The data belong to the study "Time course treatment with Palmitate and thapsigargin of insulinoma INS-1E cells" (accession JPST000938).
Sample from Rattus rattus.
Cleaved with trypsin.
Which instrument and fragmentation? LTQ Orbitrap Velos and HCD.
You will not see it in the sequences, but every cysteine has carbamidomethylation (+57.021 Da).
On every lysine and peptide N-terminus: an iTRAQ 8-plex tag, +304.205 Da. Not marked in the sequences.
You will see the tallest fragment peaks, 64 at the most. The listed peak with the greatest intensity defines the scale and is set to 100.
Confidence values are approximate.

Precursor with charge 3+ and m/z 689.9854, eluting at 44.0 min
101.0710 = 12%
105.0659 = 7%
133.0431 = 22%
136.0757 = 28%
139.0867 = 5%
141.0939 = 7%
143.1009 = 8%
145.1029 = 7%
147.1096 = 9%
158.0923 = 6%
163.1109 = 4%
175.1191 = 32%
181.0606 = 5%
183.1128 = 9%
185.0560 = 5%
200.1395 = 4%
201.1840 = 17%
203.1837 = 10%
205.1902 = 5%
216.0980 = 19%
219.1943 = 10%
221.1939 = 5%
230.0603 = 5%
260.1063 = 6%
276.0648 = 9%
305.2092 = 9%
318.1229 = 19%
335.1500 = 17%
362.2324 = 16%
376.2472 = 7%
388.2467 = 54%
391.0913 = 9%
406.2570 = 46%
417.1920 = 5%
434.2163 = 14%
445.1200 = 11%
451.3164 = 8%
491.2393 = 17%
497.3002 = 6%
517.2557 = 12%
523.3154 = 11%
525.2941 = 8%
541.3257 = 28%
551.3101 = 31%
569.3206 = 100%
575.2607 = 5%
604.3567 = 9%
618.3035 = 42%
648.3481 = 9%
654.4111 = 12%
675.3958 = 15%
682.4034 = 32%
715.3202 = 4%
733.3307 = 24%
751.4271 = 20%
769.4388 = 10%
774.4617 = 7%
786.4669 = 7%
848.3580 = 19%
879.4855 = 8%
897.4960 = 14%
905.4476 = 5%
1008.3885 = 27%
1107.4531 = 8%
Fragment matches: y1 (175.12), y2 (335.15), y3 (434.22), b1 (406.26), b2 (569.32), b3 (682.40), b4 (769.44), b5 (897.50), y1-NH3 (158.09), y2-NH3 (318.12), y3-NH3 (417.19), y4-CH4SO (517.26), y5-CH4SO (618.30), y6-CH4SO (733.33), y7-CH4SO (848.36), y8-CH4SO (1008.39), y9-CH4SO (1107.45), b2-H2O (551.31), b4-H2O (751.43), b5-H2O (879.49), a2 (541.33), a3 (654.41), int(SQ) (216.10), int(VC) (260.11), int(CD) (276.06), int(CDD) (391.09), imm(Q) (101.07), imm(C(cam)) (133.04), imm(Y) (136.08), cleaved tag (305.21)
Best candidate: TYISQVCDDTM[Oxidation]VCR
Probability: 0.99
Competing matches: n/a
Formula: C77[13C]7H138N23[15N]O30S3 | Calculated monoisotopic mass: 2066.9378 Da | Share of listed intensity explained: 67% | Source protein: Armadillo repeat-containing X-linked protein 1 (Armcx1, Q5U310) | Order taken from the database: V6-M11